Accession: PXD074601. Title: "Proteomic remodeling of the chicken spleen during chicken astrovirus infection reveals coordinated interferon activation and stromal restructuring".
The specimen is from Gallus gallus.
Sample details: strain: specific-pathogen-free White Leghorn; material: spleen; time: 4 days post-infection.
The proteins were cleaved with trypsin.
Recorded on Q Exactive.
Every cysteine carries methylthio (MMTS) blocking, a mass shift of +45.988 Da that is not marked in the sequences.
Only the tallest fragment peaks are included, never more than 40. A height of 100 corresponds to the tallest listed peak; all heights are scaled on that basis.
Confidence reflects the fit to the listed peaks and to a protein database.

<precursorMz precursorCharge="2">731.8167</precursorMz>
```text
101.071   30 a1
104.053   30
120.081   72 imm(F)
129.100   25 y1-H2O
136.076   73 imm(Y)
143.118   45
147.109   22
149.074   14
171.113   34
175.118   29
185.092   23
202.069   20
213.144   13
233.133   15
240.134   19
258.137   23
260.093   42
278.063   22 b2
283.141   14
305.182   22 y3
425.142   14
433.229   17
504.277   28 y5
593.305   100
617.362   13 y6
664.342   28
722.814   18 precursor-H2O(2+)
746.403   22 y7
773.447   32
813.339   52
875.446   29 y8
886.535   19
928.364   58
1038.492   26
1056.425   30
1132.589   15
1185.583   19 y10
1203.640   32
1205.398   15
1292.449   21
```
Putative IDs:
* QCFYEEIAQGTK - very likely, 90%
Formula: C63H95N15O21S2 | Precursor mass error: -5.5 ppm | Backbone bonds with an ion: 6 of 11 | Source protein: GOLD domain-containing protein (RCJMB04_11m5, Q5ZKC7) | Species: Gallus gallus | Residues the ladder does not order: Q1-C2, F3-Y4, A8-Q9, G10-K12
Likely co-fragmented peptide: GLSCQDCAPGYTR, charge 2, m/z 731.78; its peaks: b2 171.113, y1 175.118, y5 593.305, y6 664.342, y7 813.339, y8 928.364, y9 1056.425, y11 1292.449